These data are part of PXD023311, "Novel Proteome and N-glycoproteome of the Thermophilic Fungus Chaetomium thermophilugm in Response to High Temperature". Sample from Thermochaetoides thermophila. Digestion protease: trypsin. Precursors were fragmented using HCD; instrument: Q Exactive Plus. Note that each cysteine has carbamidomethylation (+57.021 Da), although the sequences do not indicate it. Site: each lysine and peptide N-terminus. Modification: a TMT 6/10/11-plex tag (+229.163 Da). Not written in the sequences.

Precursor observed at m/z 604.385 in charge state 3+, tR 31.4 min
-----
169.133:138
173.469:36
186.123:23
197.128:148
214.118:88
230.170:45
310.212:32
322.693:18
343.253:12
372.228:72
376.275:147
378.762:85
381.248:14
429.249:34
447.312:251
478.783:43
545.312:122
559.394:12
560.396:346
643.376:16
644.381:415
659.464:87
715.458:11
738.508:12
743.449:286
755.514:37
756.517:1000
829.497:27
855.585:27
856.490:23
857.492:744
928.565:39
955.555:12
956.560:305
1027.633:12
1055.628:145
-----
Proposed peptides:
1) LSDVVNVVPVIAK (near certain, 99%)
Molecular formula: C78[13C]8H149N17[15N]2O22 | Theoretical neutral mass: 1810.1334 Da | Bonds covered: 11 of 12 | Protein match: Putative GTP binding protein (CTHT_0001700, G0RZ49)
Annotation: y1 at 376.275; y2 at 447.312; y3 at 560.396; y4 at 659.464; y5 at 756.517; y5++ at 378.762; y6 at 855.585; b1 at 343.253; b3 at 545.312; b4 at 644.381; b5 at 743.449; b6 at 857.492; b7 at 956.560; b8 at 1055.628; a5 at 715.458; a6 at 829.497; a7 at 928.565; a8 at 1027.633; int. VP-CO at 169.133; int. VN-CO at 186.123; int. VP at 197.128; int. VN at 214.118; int. PVI at 310.212; int. PVIA at 381.248; intact tag at 230.170